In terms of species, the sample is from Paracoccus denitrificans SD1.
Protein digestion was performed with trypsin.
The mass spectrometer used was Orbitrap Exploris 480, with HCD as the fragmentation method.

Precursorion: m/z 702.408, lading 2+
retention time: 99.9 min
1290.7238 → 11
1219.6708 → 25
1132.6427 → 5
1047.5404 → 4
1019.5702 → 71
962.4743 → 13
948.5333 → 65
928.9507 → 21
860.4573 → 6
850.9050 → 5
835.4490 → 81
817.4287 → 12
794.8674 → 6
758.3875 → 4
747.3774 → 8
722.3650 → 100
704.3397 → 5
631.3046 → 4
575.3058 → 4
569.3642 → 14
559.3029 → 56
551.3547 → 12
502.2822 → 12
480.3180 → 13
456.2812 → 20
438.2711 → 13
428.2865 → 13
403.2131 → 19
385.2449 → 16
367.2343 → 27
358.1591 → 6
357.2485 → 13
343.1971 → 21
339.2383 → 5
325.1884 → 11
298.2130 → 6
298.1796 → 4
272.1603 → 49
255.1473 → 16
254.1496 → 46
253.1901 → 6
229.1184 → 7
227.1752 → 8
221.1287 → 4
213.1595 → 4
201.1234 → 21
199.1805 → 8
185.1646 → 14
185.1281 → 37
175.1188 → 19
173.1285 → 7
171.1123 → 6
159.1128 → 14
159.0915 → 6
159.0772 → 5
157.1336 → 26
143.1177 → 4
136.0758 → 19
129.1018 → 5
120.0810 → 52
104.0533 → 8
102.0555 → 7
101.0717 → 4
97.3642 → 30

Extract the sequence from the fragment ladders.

The 2+ precursor ion, m/z 702.408, has neutral mass 1402.801 Da.

y series (read from the C-terminus; start 19.018, water plus a proton):
y1 175.1188: +156.1010 = R
y3 403.2131: +228.0943 = possibly D + L/I, or E + V, or M + P, or N + N (order not shown)
y4 502.2822: +99.0691 = V
y5 559.3029: +57.0207 = G
y6 722.3650: +163.0621 = Y
y7 835.4490: +113.0840 = L/I
y8 948.5333: +113.0843 = L/I
y9 1019.5702: +71.0369 = A
y? 1290.7238: +271.1536 = a gap that this step does not resolve
Whole peptide (MH+) minus the last y ion: 113.08 = L/I

b ions in order from the N-terminus, measured from a proton (1.007):
b2 185.1281: +184.1208 = possibly A + L/I (order not shown)
b3 272.1603: +87.0322 = S
b4 385.2449: +113.0846 = L/I
b5 456.2812: +71.0363 = A
b6 569.3642: +113.0830 = L/I
b? 1132.6427: +563.2785 = a gap that this step does not resolve
The last b ion falls 253.16 short of MH+ minus water, which corresponds to possibly P + R (order not shown)

b 185.1281 plus y 1290.7238 differs from the neutral mass plus two protons by 71.04 = A
b 1132.6427 plus y 403.2131 differs from the neutral mass plus two protons by 131.04 = M
b 1132.6427 plus y 175.1188 differs from the neutral mass plus two protons by 97.05 = P

The match is LASLALLYGVMPR (calculated mass 1402.801 Da). These steps cannot tell L from I.

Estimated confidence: firm, 99%
Ions assigned:
104.0533  imm M
136.0758  imm Y
157.1336  a2
159.0772  internal AS
173.1285  internal SL-CO
175.1188  y1
185.1281  b2
199.1805  internal LL-CO
201.1234  internal SL
227.1752  internal LL
254.1496  b3-H2O
255.1473  y2-NH3
272.1603  b3
298.2130  internal LAL
343.1971  internal ASLA
357.2485  a4
367.2343  b4-H2O
385.2449  b4
403.2131  y3
428.2865  a5
438.2711  b5-H2O
456.2812  b5
502.2822  y4
551.3547  b6-H2O
559.3029  y5
569.3642  b6
722.3650  y6
835.4490  y7
948.5333  y8
1019.5702  y9
1132.6427  b11
1290.7238  y12